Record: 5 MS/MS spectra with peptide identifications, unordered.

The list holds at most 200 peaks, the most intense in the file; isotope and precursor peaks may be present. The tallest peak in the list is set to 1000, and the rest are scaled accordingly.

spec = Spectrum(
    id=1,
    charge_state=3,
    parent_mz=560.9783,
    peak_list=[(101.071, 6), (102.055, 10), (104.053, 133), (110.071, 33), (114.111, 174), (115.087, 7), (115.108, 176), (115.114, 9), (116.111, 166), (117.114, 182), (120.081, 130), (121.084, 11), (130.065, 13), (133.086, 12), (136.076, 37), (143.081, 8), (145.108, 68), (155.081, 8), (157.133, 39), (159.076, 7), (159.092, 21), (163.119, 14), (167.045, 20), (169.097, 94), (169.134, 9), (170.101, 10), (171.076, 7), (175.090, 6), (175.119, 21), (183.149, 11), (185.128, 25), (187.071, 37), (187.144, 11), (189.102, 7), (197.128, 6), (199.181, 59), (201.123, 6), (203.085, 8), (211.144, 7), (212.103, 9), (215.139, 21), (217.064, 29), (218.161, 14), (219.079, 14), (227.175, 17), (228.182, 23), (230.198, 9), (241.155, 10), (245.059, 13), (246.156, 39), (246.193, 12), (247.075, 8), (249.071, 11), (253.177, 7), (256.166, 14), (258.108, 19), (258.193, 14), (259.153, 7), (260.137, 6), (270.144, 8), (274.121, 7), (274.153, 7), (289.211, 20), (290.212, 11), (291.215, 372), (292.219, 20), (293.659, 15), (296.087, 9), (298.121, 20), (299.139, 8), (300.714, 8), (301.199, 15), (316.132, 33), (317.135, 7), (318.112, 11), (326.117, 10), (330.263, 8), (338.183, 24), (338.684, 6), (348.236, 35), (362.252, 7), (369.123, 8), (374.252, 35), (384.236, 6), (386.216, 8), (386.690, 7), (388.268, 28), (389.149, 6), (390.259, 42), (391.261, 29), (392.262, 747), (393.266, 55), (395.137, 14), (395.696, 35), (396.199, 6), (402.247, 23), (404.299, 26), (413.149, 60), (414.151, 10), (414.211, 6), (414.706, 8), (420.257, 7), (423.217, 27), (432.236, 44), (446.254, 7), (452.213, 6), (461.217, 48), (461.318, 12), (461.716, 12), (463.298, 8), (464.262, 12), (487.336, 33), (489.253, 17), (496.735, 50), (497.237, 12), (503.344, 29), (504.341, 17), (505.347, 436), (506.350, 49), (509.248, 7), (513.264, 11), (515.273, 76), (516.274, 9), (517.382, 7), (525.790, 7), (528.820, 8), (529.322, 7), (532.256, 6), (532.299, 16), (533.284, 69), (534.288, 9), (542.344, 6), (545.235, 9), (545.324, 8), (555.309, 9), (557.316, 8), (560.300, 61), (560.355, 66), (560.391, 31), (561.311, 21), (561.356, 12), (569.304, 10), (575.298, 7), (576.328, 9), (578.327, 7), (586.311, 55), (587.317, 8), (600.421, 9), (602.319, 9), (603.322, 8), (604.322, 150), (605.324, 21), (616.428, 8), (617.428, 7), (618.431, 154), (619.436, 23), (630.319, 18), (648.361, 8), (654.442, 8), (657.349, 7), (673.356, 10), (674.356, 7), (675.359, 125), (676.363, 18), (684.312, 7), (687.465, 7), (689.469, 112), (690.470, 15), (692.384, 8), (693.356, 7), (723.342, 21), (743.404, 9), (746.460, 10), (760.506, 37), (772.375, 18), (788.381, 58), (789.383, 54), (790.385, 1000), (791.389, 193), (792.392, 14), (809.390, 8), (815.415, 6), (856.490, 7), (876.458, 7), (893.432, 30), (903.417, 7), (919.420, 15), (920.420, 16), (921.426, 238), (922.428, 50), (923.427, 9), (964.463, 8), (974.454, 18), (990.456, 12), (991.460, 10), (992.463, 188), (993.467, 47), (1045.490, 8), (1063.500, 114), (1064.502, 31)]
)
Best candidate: [+144.1021]-TWTAADMAALITK[+144.1021] 0.99
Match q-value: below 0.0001
Peak labels:
imm. M	104.053
reporter ion	114.111
int. AA-CO	115.087
reporter ion	115.108
reporter ion	115.114
reporter ion	116.111
reporter ion	117.114
int. AA	143.081
intact tag	145.108
int. AL-CO	157.133
int. AD-CO	159.076
imm. W	159.092
int. MA-CO	175.090
int. AL	185.128
int. AD	187.071
int. IT-CO	187.144
int. IT-H2O	197.128
int. LI-CO	199.181
int. MA	203.085
int. IT	215.139
a1	218.161
int. DM-CO	219.079
int. LI	227.175
b1	246.156
int. DM	247.075
y3²⁺	253.177
int. AAL	256.166
int. AAD	258.108
int. MAA	274.121
y1	291.215
y1 13C	292.219
y4-H2O²⁺	300.714
int. ADM	318.112
y2-H2O	374.252
int. AADM	389.149
y2	392.262
y2 13C	393.266
b2	432.236
y3-H2O	487.336
y3	505.347
y3 13C	506.350
b3-H2O	515.273
b3-H2O 13C	516.274
b3	533.284
b3 13C	534.288
parent-NH3³⁺	555.309
a4	576.328
b4-H2O	586.311
b4-H2O 13C	587.317
y4-H2O	600.421
b4	604.322
b4 13C	605.324
y4	618.431
y4 13C	619.436
b5-H2O	657.349
b5	675.359
b5 13C	676.363
y5	689.469
y5 13C	690.470
y6	760.506
b6-H2O	772.375
b6	790.385
b6 13C	791.389
b6 13C2	792.392
a7	893.432
b7-H2O	903.417
b7	921.426
b7 13C	922.428
b7 13C2	923.427
a8	964.463
b8-H2O	974.454
b8	992.463
b8 13C	993.467
b9-H2O	1045.490
b9	1063.500
b9 13C	1064.502

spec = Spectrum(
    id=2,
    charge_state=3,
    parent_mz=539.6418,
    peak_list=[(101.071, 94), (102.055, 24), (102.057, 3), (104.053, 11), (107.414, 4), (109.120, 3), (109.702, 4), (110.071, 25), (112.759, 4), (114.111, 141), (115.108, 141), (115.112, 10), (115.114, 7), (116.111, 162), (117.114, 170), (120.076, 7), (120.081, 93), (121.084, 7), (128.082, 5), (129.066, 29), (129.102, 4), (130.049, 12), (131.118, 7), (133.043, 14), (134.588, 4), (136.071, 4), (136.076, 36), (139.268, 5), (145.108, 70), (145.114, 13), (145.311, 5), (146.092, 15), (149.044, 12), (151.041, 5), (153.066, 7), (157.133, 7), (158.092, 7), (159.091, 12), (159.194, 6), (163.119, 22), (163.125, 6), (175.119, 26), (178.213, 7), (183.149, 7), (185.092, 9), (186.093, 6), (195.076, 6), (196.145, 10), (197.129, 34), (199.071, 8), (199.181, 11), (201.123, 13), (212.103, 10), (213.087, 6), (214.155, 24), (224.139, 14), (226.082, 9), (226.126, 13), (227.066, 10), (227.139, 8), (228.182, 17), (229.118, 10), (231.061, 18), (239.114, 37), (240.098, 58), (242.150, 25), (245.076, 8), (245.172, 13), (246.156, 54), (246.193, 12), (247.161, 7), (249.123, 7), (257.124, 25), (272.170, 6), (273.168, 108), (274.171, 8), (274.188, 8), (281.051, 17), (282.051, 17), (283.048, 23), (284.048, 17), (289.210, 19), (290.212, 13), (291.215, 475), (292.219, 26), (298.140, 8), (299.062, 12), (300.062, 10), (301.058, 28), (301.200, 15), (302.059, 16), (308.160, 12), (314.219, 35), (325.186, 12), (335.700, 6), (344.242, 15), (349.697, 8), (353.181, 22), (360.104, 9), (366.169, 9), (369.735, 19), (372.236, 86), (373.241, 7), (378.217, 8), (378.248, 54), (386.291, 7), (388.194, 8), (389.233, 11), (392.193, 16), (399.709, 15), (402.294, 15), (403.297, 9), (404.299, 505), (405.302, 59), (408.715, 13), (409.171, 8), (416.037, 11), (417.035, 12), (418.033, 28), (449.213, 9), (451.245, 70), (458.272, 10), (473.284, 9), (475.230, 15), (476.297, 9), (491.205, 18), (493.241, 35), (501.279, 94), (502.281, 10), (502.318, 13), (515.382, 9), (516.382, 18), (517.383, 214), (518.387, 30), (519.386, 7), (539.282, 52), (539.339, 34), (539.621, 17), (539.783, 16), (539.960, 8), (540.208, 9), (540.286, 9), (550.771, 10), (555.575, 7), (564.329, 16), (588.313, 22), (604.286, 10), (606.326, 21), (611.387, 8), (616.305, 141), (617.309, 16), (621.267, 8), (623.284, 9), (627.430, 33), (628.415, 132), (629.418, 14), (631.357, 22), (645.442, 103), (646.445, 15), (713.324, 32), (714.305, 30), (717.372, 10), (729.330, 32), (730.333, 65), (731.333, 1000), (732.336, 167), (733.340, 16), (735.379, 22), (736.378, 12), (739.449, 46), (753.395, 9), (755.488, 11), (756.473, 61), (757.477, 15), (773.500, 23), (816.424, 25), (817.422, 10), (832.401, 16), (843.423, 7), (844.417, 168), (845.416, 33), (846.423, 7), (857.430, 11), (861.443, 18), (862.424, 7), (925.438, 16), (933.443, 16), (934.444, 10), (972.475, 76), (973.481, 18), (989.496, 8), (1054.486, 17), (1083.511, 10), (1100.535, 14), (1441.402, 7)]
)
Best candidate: [+144.1021]-QVEDDIQQLLK[+144.1021] 0.99
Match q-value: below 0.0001
Peak labels:
imm. Q	101.071
imm. E	102.055
reporter ion	114.111
reporter ion	115.108
reporter ion	115.112
reporter ion	115.114
reporter ion	116.111
reporter ion	117.114
intact tag	145.108
int. VE-CO	201.123
int. IQ-CO	214.155
int. ED-H2O	227.066
int. VE	229.118
int. DD	231.061
int. IQ	242.150
int. ED	245.076
a1	245.172
int. QQ	257.124
b1	273.168
b1 13C	274.171
y1-NH3	274.188
y1	291.215
y1 13C	292.219
a2	344.242
int. EDD	360.104
b2	372.236
b2 13C	373.241
y2-H2O	386.291
y2	404.299
y2 13C	405.302
a3	473.284
b3	501.279
b3 13C	502.281
y3	517.383
y3 13C	518.387
y3 13C2	519.386
a4	588.313
b4	616.305
b4 13C	617.309
y4-H2O	627.430
y4-NH3	628.415
y4-NH3 13C	629.418
y4	645.442
y4 13C	646.445
b5-H2O	713.324
b5-NH3	714.305
b5	731.333
b5 13C	732.336
b5 13C2	733.340
y5-NH3	756.473
y5-NH3 13C	757.477
y5	773.500
a6	816.424
a6 13C	817.422
b6	844.417
b6 13C	845.416
b6 13C2	846.423
b7	972.475
b7 13C	973.481
b8-NH3	1083.511
b8	1100.535

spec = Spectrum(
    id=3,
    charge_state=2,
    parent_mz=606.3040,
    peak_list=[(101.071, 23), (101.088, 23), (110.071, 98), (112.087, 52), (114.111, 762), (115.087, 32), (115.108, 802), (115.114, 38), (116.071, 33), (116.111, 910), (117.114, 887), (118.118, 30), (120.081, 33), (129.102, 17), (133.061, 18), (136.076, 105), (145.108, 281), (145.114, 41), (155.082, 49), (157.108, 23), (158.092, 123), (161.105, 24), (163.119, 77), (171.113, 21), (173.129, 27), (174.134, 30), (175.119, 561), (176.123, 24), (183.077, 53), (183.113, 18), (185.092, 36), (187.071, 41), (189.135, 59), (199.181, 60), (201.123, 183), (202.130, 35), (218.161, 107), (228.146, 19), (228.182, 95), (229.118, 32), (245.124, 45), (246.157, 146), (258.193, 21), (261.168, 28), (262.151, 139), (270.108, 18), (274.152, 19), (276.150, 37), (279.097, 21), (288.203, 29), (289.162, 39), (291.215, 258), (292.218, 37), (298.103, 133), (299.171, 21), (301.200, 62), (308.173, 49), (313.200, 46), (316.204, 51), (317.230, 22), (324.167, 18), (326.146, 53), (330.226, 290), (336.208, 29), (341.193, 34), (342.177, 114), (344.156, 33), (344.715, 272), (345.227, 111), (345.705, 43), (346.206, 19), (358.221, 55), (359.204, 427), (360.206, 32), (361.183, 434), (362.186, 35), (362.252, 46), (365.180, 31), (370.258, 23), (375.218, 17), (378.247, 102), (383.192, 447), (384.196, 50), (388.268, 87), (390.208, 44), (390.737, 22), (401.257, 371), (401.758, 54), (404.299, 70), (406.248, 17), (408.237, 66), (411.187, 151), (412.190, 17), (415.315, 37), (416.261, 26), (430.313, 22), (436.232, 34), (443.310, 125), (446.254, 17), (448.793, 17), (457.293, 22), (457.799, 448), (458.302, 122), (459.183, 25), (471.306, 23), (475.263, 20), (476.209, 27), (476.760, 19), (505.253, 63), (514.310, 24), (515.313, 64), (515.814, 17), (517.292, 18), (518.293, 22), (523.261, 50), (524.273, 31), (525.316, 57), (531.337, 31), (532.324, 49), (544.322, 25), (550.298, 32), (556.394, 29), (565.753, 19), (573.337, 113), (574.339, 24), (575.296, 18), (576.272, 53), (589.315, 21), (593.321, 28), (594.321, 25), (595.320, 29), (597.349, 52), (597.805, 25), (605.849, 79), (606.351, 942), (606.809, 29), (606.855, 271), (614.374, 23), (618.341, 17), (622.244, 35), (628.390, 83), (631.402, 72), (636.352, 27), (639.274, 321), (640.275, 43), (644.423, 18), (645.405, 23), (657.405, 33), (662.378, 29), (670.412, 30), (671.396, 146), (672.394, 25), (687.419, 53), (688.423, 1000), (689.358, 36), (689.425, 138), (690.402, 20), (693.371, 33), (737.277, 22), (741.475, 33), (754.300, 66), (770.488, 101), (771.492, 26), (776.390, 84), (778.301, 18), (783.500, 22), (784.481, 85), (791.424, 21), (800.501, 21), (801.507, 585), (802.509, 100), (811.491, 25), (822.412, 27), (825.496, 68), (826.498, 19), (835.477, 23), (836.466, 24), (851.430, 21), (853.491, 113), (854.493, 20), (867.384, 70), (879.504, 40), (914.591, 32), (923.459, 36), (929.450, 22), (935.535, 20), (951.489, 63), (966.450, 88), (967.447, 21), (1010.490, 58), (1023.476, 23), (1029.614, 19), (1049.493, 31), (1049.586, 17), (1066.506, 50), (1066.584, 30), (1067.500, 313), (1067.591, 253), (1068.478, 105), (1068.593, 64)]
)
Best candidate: [+144.1021]-GSFSLGEQSR 0.90
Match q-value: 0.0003
Peak labels:
imm. Q	101.071
imm. R-NH3	112.087
reporter ion	114.111
reporter ion	115.108
reporter ion	115.114
reporter ion	116.111
reporter ion	117.114
reporter ion 13C	118.118
imm. F	120.081
intact tag	145.108
y1-H2O	157.108
y1-NH3	158.092
a1	174.134
y1	175.119
y1 13C	176.123
b1	202.130
y2-NH3	245.124
a2	261.168
y2	262.151
b2	289.162
y3	390.208
a3	408.237
b3	436.232
b4-H2O	505.253
b4	523.261
y5	576.272
b5-H2O	618.341
b5	636.352
y6	689.358
b6	693.371
y7	776.390
b7	822.412
y8	923.459
y9	1010.490

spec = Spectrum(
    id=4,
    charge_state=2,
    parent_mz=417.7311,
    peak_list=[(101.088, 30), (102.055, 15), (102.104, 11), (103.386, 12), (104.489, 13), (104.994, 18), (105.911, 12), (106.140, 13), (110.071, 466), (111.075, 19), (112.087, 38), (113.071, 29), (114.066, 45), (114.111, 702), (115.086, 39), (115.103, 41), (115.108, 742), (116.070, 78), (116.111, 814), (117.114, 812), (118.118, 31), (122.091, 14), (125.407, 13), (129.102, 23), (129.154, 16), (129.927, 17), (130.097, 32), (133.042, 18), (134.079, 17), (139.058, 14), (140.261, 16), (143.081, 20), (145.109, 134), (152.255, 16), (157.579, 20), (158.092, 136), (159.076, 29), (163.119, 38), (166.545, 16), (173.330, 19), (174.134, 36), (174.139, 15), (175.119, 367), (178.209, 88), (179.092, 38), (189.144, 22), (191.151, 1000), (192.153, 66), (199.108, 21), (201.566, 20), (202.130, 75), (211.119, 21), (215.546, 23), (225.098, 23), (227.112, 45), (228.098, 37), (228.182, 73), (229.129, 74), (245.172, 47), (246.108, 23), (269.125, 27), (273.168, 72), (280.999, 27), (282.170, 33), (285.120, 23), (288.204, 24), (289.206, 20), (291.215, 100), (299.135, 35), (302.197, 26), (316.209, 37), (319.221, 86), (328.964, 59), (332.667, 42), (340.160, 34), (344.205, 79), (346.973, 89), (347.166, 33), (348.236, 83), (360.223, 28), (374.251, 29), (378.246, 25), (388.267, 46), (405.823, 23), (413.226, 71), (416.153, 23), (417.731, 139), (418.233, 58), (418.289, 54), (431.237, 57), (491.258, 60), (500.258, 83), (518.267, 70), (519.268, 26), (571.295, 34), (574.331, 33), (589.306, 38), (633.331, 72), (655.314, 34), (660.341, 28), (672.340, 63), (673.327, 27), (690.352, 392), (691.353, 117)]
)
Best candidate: [+144.1021]-GAASSAAR 0.99
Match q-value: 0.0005
Peak labels:
imm. R-NH3	112.087
reporter ion	114.111
reporter ion	115.103
reporter ion	115.108
reporter ion	116.111
reporter ion	117.114
reporter ion 13C	118.118
intact tag	145.109
y1-NH3	158.092
a1	174.134
y1	175.119
b1	202.130
int. ASS-H2O	228.098
y2-NH3	229.129
a2	245.172
int. ASS	246.108
b2	273.168
a3	316.209
b3	344.205
b4-H2O	413.226
parent²⁺	417.731
parent²⁺ 13C	418.233
b4	431.237
y5	491.258
b5-H2O	500.258
b5	518.267
b5 13C	519.268
b6-H2O	571.295
b6	589.306
y7	633.331
b7	660.341

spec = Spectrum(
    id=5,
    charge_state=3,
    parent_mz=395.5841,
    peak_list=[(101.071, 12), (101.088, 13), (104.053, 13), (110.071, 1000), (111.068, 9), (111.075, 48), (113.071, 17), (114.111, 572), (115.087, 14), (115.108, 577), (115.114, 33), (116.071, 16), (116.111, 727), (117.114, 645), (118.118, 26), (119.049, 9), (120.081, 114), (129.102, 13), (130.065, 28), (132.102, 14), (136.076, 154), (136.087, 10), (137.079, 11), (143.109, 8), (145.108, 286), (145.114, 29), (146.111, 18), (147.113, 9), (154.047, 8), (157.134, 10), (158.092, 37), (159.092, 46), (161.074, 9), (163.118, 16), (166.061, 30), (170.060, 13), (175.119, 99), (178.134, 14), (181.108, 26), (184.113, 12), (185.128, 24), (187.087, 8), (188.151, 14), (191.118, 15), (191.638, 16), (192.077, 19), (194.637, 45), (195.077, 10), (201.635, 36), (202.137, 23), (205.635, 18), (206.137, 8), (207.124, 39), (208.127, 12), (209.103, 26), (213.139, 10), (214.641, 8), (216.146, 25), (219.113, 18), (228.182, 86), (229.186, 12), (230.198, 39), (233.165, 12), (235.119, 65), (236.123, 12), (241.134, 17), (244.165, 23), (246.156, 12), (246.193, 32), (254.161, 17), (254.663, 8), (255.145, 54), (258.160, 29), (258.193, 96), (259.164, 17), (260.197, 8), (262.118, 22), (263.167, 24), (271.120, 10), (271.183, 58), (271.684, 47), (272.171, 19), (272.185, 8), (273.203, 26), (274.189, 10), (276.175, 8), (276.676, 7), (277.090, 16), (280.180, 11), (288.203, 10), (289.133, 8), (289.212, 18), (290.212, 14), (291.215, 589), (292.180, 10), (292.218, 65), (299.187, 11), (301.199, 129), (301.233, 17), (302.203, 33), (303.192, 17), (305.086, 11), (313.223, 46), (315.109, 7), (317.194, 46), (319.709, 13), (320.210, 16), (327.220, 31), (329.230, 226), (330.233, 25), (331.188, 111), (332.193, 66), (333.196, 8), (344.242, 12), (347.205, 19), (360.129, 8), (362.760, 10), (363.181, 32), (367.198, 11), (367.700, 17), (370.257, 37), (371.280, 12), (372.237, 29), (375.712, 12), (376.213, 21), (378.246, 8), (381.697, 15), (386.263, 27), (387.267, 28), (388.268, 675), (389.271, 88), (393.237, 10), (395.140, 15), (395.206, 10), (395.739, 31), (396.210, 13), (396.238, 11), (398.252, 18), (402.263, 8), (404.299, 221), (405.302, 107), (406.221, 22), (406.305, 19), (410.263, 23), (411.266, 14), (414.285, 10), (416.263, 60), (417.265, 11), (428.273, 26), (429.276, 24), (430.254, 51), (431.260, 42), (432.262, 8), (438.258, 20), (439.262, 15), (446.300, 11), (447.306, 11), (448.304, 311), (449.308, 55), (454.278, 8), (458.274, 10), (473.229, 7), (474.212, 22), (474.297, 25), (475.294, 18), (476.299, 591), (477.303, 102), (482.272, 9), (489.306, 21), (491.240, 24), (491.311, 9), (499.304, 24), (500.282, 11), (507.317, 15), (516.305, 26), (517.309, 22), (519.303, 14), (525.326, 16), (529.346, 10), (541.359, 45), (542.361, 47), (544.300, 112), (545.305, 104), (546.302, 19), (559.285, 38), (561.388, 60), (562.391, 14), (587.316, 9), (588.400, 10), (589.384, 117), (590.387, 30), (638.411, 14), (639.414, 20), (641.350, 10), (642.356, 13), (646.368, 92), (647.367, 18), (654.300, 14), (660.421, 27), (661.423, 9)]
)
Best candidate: [+144.1021]-LAFIAHPK[+144.1021] 0.99
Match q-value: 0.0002
Peak labels:
imm. H	110.071
imm. H 13C	111.075
reporter ion	114.111
reporter ion	115.108
reporter ion	115.114
reporter ion	116.111
reporter ion	117.114
reporter ion 13C	118.118
imm. F	120.081
intact tag	145.108
intact tag 13C	146.111
int. IA-CO	157.134
int. AH-CO	181.108
int. IA	185.128
int. AF-CO	191.118
y2²⁺	194.637
int. HP-CO	207.124
int. HP-CO 13C	208.127
int. AH	209.103
int. AF	219.113
a1	230.198
int. HP	235.119
int. HP 13C	236.123
b1	258.193
y3²⁺	263.167
y1-H2O	273.203
y1-NH3	274.189
y1	291.215
y1 13C	292.218
a2	301.233
b2	329.230
b2 13C	330.233
y2-H2O	370.257
y2	388.268
y2 13C	389.271
a3	448.304
a3 13C	449.308
b3	476.299
b3 13C	477.303
y3-H2O	507.317
y3	525.326
a4	561.388
a4 13C	562.391
b4	589.384
b4 13C	590.387
b5	660.421
b5 13C	661.423

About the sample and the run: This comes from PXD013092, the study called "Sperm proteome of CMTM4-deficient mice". Sample organism: Mus musculus. Sample conditions: material: sperm; itraq mix: Cmtm4 knockout and wild type. The proteins were cleaved with trypsin. Analysis was carried out on Q Exactive.